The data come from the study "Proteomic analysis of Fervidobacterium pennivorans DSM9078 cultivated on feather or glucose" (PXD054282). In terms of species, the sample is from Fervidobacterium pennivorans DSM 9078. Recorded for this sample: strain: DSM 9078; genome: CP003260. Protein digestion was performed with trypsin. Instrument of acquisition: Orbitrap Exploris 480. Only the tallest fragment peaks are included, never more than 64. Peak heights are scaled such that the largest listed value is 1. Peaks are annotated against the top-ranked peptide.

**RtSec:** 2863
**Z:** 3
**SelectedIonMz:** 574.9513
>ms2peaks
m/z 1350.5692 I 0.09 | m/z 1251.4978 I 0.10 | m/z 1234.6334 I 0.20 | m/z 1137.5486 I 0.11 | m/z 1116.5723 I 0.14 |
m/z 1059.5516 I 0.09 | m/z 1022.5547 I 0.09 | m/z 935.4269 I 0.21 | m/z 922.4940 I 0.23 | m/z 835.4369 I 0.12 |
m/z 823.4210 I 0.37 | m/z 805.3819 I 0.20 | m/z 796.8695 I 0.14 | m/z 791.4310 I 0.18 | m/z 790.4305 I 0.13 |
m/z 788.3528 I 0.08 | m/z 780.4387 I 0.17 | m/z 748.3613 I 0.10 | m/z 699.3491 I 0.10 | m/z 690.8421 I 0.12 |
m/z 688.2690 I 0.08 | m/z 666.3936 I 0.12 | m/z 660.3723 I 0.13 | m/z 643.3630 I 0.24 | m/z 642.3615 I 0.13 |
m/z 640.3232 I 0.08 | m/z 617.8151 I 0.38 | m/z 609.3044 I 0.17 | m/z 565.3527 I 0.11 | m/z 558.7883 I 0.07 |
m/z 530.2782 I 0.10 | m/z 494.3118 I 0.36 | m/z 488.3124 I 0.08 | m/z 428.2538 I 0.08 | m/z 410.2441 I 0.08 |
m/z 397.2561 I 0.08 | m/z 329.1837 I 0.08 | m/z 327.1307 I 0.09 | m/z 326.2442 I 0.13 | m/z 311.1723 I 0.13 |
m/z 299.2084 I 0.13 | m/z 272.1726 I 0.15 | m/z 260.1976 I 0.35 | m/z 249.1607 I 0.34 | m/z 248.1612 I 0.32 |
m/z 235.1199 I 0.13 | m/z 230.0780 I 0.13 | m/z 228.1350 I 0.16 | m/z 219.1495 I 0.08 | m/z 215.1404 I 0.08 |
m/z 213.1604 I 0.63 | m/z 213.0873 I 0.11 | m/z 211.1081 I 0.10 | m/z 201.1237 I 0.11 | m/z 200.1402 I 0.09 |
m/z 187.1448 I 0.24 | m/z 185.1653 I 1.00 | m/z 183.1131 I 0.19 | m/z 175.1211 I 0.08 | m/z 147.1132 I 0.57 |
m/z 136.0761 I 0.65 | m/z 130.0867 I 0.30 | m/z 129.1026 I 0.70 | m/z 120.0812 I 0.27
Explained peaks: 147.1132 [y1]; 260.1976 [y2]; 488.3124 [y4]; 823.4210 [y7]; 922.4940 [y8]; 1059.5516 [y9]; 530.2782 [y9(2+)]; 1116.5723 [y10]; 558.7883 [y10(2+)]; 640.3232 [y11(2+)]; 690.8421 [y12(2+)]; 748.3613 [y13(2+)]; 805.3819 [y14(2+)]; 228.1350 [b2]; 129.1026 [y1-H2O]; 130.0867 [y1-NH3]; 796.8695 [y14-NH3(2+)]; 211.1081 [b2-NH3]; 200.1402 [a2]; 136.0761 [immonium Y]
Proposed sequence: INDTYGHVYGDEVLK
How sure: firm, 99%
Competing matches: none
Formula: C77H115N19O26
Matched intensity: 37%